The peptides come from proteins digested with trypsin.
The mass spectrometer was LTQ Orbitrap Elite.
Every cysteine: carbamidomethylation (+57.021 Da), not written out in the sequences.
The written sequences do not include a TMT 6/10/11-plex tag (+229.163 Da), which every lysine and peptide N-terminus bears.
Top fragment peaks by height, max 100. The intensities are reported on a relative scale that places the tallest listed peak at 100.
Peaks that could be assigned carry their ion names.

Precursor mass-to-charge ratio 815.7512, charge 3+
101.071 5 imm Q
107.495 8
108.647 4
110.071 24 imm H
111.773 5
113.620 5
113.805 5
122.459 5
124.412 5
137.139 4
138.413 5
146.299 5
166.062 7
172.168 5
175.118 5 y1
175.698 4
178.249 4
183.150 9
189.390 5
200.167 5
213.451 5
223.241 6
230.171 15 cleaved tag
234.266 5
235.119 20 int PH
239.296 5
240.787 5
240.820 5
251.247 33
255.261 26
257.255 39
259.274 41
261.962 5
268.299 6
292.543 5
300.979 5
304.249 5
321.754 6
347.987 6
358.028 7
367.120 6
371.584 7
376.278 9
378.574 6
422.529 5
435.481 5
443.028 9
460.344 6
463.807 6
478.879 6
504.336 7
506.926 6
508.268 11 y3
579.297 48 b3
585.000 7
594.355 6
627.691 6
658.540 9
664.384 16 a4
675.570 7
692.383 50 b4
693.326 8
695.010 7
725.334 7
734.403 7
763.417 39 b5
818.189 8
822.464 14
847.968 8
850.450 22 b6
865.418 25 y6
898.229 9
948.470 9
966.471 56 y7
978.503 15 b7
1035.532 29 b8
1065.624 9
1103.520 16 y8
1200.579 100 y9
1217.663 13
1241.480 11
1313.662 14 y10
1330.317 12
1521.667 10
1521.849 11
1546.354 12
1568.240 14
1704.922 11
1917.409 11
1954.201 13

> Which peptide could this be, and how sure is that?
EGYIASQGPLPHTLEDFWR
Est. probability: 0.99
Lower-ranked matches: none found

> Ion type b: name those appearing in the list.
b3, b4, b5, b6, b7 and b8.

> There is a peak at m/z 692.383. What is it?
m/z 692.383 = b4; the first 4 residues (EGYI), charge 1+.

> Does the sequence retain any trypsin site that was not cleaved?
None.